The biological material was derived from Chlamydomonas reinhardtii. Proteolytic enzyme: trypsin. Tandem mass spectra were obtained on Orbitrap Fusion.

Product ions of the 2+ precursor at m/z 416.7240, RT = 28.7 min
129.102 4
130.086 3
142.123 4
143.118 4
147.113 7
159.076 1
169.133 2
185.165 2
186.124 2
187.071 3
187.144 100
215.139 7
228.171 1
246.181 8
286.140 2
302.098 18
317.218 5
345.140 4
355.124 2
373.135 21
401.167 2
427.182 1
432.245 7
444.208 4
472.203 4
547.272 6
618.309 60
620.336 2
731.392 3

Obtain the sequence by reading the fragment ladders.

Precursor at m/z 416.7240 and 2+, hence neutral mass 831.433 Da.

From the C-terminus, the y series, with water plus one proton (19.018) as its origin:
y1 147.113: +128.095 = K
y2 246.181: +99.068 = V
y3 317.218: +71.037 = A
y4 432.245: +115.027 = D
y5 547.272: +115.027 = D
y6 618.309: +71.037 = A
y7 731.392: +113.083 = L/I
From the final y ion to the full peptide (MH+): 101.05 = T

Matched to TIADDAVK, 831.434 Da calc. Caveat: nothing in these steps tells L from I.

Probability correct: 99%
Assigned peaks:
mz,ion
129.10,y1-H2O
130.09,y1-NH3
147.11,y1
159.08,int AD-CO
187.07,int AD
187.14,a2
215.14,b2
228.17,y2-H2O
246.18,y2
286.14,int DAV
302.10,int ADD
317.22,y3
373.14,int ADDA
401.17,int DDAV
432.25,y4
547.27,y5
618.31,y6
731.39,y7